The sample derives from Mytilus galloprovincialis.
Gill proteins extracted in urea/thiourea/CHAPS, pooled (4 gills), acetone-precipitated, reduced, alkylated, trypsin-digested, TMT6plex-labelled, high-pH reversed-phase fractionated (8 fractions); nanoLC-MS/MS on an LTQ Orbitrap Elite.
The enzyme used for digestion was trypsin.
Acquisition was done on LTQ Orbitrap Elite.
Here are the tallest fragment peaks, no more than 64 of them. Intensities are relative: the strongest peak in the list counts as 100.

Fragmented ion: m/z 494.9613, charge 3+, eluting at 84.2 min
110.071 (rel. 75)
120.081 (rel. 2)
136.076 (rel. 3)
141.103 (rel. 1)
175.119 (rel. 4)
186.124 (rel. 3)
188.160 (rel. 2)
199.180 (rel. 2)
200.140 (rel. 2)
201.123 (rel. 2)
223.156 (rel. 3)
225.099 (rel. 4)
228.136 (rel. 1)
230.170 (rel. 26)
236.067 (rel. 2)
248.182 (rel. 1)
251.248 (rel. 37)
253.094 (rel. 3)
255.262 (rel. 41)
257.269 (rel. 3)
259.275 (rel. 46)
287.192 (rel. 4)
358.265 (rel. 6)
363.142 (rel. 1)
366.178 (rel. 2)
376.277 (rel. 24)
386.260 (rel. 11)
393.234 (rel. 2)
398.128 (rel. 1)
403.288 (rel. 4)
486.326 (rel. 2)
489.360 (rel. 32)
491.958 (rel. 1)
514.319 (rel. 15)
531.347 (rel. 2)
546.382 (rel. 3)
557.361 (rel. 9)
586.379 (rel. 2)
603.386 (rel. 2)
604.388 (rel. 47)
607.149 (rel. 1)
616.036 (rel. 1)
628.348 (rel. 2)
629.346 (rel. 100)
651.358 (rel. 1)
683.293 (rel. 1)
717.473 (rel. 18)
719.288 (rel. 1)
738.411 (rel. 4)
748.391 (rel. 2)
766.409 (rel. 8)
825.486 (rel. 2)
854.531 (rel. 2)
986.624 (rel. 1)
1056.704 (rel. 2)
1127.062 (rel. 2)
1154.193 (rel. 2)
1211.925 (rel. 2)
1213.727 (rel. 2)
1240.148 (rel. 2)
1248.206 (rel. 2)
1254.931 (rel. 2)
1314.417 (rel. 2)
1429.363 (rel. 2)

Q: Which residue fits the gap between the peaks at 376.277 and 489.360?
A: Observed difference: 113.083. Matching residue: leucine or isoleucine (L/I). Residue mass: 113.084.

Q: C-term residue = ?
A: Lysine, i.e. K.

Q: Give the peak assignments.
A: y1 (376.277) | y2 (489.360) | y3 (604.388) | y4 (717.473) | y5 (854.531) | b1 (287.192) | b2 (386.260) | b3 (514.319) | b4 (629.346) | b5 (766.409) | y3-H2O (586.379) | b5-H2O (748.391) | a2 (358.265) | a3 (486.326) | a5 (738.411) | internal VQ-CO (200.140) | internal DH-CO (225.099) | internal VQ (228.136) | internal DH (253.094) | internal DHI (366.178) | H immonium (110.071) | whole tag (230.170)

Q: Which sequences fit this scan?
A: [TMT6plex]-GVQDHIDLK[TMT6plex] (99%)

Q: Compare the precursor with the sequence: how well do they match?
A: The error is +0.9 ppm, given a calculated m/z of 494.9609.

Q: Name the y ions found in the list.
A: y1, y2, y3, y4 and y5.